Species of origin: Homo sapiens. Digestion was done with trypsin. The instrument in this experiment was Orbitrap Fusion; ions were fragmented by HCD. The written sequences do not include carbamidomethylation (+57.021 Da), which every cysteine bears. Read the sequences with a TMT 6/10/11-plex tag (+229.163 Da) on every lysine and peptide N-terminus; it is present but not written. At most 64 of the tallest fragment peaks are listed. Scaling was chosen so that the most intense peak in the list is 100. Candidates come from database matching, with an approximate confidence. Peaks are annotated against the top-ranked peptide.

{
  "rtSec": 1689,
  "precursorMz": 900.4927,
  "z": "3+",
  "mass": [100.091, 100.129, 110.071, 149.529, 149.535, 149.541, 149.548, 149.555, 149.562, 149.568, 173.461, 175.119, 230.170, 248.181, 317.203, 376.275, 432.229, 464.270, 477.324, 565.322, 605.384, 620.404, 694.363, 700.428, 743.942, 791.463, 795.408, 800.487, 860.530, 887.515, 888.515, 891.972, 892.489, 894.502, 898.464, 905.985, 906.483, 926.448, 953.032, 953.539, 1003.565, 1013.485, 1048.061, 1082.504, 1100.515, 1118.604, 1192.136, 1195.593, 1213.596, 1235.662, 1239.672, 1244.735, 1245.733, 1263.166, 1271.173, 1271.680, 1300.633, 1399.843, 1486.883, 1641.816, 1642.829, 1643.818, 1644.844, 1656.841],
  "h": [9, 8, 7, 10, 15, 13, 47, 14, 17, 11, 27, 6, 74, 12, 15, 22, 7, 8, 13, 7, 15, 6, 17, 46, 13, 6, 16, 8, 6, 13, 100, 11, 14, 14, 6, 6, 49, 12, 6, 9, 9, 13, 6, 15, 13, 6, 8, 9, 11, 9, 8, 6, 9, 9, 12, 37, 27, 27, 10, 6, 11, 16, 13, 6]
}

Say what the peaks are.
| m/z | ion |
|---|---|
| 376.275 | y1 |
| 477.324 | y2 |
| 605.384 | y3 |
| 791.463 | y4 |
| 888.515 | y5 |
| 1399.843 | y8 |
| 700.428 | y8++ |
| 1486.883 | y9 |
| 743.942 | y9++ |
| 800.487 | y10++ |
| 887.515 | y12++ |
| 953.032 | y13++ |
| 1003.565 | y14++ |
| 1118.604 | y16++ |
| 1192.136 | y17++ |
| 317.203 | b1 |
| 464.270 | b2 |
| 565.322 | b3 |
| 694.363 | b4 |
| 795.408 | b5 |
| 926.448 | b6 |
| 1013.485 | b7 |
| 1100.515 | b8 |
| 1213.596 | b9 |
| 1300.633 | b10 |
| 906.483 | b13++ |
| 1048.061 | b15++ |
| 1082.504 | b8-H2O |
| 1195.593 | b9-H2O |
| 894.502 | prec-H2O+++ |
| 230.170 | tag ion |
| 953.539 | y13++ iso1 |

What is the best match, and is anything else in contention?
* SFTETMSSLSPGKPWQTK 0.99

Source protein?
MYG1 exonuclease (MYG1, Q9HB07), residues 111 to 128.

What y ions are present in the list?
y1, y2, y3, y4, y5, y8, y9, y10, y12, y13, y14, y16 and y17.